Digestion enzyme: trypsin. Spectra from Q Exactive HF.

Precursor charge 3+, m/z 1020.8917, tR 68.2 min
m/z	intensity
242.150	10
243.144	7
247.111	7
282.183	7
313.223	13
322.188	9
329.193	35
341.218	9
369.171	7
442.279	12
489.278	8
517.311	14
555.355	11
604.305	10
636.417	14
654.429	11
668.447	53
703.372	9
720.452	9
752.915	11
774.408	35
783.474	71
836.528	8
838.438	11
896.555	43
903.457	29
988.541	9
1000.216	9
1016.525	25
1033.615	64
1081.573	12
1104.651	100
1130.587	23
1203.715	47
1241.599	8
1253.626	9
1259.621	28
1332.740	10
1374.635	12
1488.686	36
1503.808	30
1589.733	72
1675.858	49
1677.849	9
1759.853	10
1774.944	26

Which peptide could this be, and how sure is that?
AKINKVM(ox)VGESLVGDGNEVAHIDLIIGPR, 99%

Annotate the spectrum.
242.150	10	?
243.144	7	internal-NK
247.111	7	internal-VM(ox)
282.183	7	?
313.223	13	b3
322.188	9	internal-AHI
329.193	35	y3
341.218	9	?
369.171	7	?
442.279	12	y4
489.278	8	?
517.311	14	y9++
555.355	11	b5
604.305	10	?
636.417	14	b6-H2O
654.429	11	b6
668.447	53	y6
703.372	9	?
720.452	9	?
752.915	11	?
774.408	35	?
783.474	71	y7
836.528	8	b8-CH4SO
838.438	11	y16++
896.555	43	y8
903.457	29	?
988.541	9	?
1000.216	9	?
1016.525	25	?
1033.615	64	y9
1081.573	12	?
1104.651	100	y10
1130.587	23	y22++
1203.715	47	y11
1241.599	8	?
1253.626	9	?
1259.621	28	?
1332.740	10	y12
1374.635	12	?
1488.686	36	?
1503.808	30	y14
1589.733	72	?
1675.858	49	y16
1677.849	9	?
1759.853	10	?
1774.944	26	y17

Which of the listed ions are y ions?
y3, y4, y6, y7, y8, y9, y10, y11, y12, y14, y16, y17 and y22.

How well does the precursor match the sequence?
The error is +3.1 ppm relative to the theoretical m/z of 1020.8885.

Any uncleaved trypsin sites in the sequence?
Yes, 2; the enzyme did not cut after K2 and K5.

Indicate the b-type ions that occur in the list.
b3, b5 and b6.